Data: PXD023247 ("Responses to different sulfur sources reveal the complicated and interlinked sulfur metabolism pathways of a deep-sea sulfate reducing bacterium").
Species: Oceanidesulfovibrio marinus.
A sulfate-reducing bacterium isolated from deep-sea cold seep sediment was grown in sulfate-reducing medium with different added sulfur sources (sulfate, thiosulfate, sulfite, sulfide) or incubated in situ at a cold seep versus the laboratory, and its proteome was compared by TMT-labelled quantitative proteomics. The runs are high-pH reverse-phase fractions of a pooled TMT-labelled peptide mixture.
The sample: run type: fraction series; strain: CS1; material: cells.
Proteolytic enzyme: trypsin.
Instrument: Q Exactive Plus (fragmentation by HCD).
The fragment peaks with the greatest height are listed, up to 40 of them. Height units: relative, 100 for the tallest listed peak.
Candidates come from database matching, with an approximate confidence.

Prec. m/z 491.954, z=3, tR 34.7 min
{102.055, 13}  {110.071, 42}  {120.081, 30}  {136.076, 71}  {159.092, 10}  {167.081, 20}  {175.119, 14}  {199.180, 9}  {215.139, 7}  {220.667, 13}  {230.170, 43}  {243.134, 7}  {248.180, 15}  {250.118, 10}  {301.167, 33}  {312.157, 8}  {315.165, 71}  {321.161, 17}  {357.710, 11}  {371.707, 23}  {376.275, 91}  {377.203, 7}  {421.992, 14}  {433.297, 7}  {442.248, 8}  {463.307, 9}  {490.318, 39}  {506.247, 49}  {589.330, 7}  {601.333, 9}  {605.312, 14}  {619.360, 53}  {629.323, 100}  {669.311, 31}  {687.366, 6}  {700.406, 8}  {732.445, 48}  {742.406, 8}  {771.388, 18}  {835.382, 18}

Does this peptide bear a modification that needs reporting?
Yes, this peptide has a TMT 6/10/11-plex tag on the N-terminus and a TMT 6/10/11-plex tag on K8.

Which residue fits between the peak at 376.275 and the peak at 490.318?
It works out to 114.043, which fits asparagine (N) (residue mass 114.043).

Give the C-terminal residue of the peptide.
Lysine, K.

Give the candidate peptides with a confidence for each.
1. (+229.16)-FDHILENK(+229.16) 0.99

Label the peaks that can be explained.
y1 = 376.275, y2 = 490.318, y3 = 619.360, y4 = 732.445, b3 = 629.323, b3(2+) = 315.165, b4 = 742.406, b4(2+) = 371.707, a3 = 601.333, internal LE-CO = 215.139, internal LE = 243.134, imm E = 102.055, imm H = 110.071, imm F = 120.081, tag ion = 230.170

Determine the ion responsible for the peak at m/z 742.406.
m/z 742.406: b4, the first 4 residues (FDHI), charge 1+.